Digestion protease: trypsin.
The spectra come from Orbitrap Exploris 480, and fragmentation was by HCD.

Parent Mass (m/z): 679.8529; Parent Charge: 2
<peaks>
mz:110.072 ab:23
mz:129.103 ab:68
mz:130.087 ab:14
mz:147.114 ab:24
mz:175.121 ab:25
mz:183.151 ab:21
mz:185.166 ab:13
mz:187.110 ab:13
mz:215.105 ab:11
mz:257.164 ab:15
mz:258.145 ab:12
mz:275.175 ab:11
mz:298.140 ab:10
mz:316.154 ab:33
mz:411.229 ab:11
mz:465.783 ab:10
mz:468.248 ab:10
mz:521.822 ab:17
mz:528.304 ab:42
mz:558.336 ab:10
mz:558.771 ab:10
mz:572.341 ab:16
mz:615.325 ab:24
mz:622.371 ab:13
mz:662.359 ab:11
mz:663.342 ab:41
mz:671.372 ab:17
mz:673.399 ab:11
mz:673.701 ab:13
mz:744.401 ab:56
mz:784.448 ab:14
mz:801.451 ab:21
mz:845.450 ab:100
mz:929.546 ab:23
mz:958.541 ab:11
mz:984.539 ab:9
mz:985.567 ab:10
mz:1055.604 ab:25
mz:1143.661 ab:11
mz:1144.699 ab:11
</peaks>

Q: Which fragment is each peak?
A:
mz,ion
175.121,y1
558.336,y5
744.401,y7
845.450,y8
958.541,y9
1055.604,y10
528.304,y10(2+)
615.325,y12(2+)

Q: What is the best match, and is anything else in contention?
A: ESSPITGEQIAAR (prob. 99%)